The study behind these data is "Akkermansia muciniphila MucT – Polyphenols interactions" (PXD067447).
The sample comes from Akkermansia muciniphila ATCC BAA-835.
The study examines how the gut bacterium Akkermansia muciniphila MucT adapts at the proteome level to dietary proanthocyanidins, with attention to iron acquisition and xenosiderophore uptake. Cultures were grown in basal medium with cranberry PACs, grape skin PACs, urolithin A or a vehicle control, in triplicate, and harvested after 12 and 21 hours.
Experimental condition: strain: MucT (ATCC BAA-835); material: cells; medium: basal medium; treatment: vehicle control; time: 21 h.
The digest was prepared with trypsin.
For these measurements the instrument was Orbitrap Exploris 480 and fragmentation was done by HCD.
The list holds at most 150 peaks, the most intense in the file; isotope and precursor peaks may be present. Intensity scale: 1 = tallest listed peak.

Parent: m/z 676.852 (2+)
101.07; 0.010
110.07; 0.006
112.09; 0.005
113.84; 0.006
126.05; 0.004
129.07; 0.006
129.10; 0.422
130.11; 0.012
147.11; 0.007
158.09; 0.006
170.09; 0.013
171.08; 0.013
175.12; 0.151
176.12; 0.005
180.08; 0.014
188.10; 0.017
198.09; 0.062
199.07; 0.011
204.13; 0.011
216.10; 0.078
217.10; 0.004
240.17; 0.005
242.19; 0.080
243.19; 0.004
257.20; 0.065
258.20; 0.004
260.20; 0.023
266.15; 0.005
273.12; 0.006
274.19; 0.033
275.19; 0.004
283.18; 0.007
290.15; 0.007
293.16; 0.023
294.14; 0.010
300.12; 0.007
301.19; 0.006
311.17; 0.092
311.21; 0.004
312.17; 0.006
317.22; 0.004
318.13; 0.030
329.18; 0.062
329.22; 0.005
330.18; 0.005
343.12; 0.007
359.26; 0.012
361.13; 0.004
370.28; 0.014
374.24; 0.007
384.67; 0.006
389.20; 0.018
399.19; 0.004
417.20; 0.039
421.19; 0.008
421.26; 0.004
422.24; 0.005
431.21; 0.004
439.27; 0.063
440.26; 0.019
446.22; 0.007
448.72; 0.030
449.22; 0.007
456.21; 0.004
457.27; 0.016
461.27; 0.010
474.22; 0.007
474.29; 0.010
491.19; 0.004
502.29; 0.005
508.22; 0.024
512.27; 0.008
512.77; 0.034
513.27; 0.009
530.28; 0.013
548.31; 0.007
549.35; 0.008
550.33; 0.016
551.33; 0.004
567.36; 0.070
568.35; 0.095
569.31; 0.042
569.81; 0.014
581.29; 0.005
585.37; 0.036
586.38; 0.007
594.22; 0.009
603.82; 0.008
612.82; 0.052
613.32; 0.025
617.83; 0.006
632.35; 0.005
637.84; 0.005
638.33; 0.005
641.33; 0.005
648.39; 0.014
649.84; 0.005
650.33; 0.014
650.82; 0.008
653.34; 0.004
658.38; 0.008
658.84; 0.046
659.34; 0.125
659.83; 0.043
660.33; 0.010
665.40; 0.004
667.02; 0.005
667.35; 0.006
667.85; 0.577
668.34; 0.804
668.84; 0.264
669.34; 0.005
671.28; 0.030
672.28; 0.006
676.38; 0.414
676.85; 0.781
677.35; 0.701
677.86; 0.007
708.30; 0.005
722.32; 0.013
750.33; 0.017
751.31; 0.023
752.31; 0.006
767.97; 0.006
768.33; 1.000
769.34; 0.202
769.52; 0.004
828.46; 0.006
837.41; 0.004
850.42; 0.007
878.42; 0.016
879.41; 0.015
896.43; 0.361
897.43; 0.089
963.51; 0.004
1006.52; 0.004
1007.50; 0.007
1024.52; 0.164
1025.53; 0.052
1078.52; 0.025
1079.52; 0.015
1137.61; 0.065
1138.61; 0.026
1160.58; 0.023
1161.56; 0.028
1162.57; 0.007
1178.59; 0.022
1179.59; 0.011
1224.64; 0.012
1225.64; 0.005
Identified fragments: 175.12 [y1], 290.15 [y2], 421.19 [y3], 508.22 [y4], 671.28 [y5], 768.33 [y6], 384.67 [y6^2], 896.43 [y7], 448.72 [y7^2], 1024.52 [y8], 512.77 [y8^2], 1137.61 [y9], 569.31 [y9^2], 1224.64 [y10], 612.82 [y10^2], 216.10 [b2], 329.18 [b3], 585.37 [b5], 1178.59 [b10], 158.09 [y1-NH3], 273.12 [y2-NH3], 491.19 [y4-NH3], 750.33 [y6-H2O], 751.31 [y6-NH3], 878.42 [y7-H2O], 879.41 [y7-NH3], 1006.52 [y8-H2O], 1007.50 [y8-NH3], 603.82 [y10-H2O^2], 198.09 [b2-H2O], 199.07 [b2-NH3], 311.17 [b3-H2O], 439.27 [b4-H2O], 567.36 [b5-H2O], 568.35 [b5-NH3], 665.40 [b6-NH3], 828.46 [b7-NH3], 1160.58 [b10-H2O], 1161.56 [b10-NH3], 581.29 [b10-NH3^2], 101.07 [a1], 188.10 [a2], 301.19 [a3], 667.85 [parent-H2O^2], 668.34 [parent-NH3^2], 676.85 [parent^2], 242.19 [LK internal], 257.20 [KK internal], 311.21 [SLK-H2O internal], 329.22 [SLK internal], 370.28 [LKK internal], 594.22 [PYSMD internal], 112.09 [Imm-R-NH3], 176.12 [y1 iso1], 217.10 [b2 iso1], 243.19 [LK internal iso1], 258.20 [KK internal iso1], 330.18 [b3 iso1], 449.22 [y7^2 iso1], 513.27 [y8^2 iso1], 569.81 [y9^2 iso1], 586.38 [b5 iso1], 613.32 [y10^2 iso1], 668.84 [parent-NH3^2 iso1], 669.34 [parent-NH3^2 iso2], 672.28 [y5 iso1], 677.35 [parent^2 iso1], 677.86 [parent^2 iso2], 752.31 [y6-NH3 iso1], 769.34 [y6 iso1], 897.43 [y7 iso1], 1025.53 [y8 iso1], 1138.61 [y9 iso1], 1162.57 [b10-NH3 iso1], 1179.59 [b10 iso1], 1225.64 [y10 iso1]
Proposed peptide: QSLKKPYSMDR, confident
PTMs: none
Formula: C58H97N17O18S
Theoretical neutral mass: 1351.6918 Da
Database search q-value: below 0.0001
Source protein: Argininosuccinate synthase (argG, B2UP27)
Location: 170-180
Observed mass: 1351.689 Da
Residues whose order the peaks leave open: none